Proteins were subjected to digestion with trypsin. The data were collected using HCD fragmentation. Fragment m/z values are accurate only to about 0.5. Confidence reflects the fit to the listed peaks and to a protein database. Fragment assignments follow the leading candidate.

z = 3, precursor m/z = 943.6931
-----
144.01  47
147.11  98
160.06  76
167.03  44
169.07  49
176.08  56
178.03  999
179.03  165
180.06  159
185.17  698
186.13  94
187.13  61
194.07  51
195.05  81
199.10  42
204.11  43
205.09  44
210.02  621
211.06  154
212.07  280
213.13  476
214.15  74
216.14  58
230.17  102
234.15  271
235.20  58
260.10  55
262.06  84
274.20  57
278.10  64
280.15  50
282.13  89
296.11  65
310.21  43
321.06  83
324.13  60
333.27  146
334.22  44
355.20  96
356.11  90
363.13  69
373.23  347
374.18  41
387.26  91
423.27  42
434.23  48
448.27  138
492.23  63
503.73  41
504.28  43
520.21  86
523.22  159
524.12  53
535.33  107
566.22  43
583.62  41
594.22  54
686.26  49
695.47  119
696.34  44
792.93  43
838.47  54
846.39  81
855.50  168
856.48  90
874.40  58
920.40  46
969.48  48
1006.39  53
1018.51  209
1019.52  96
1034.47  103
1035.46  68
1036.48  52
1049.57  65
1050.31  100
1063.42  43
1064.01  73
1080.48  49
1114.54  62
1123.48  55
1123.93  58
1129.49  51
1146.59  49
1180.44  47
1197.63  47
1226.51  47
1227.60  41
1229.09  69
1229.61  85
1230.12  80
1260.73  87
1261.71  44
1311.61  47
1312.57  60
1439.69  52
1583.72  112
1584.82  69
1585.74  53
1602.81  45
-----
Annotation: {"185.17": "a(2)", "213.13": "b(2)", "373.23": "b(3)", "234.15": "y(2)", "1018.51": "y(8)", "855.50": "y(7)", "333.27": "y(3)", "448.27": "y(4)", "1583.72": "y(12)", "535.33": "y(5)", "1034.47": "b(8)-H2O", "147.11": "y(1)", "1019.52": "y(8) M+1", "355.20": "b(3)-H2O", "856.48": "y(7) M+1", "1260.73": "y(10)", "1229.09": "y(19)++", "1584.82": "y(12) M+1", "1035.46": "b(8)-H2O M+1", "1049.57": "y(16)++", "874.40": "b(7)-H2O", "216.14": "y(2)-H2O", "1129.49": "y(9)-NH3", "1146.59": "y(9)", "969.48": "y(15)++", "1180.44": "y(18)++", "1261.71": "y(10) M+1", "374.18": "b(3) M+1"}
Peptide call: LVC(+57.02)PDFC(+57.02)C(+57.02)GHC(+57.02)YNQYC(+57.02)C(+57.02)SDVSK
Conf.: 0.99
Molecular formula: C115H169N33O39S6
Mass error: -0.2 ppm
Explained intensity: 38%
Backbone bonds with an ion: 15 of 21
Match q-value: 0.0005
Cleavage: one end was not made by the enzyme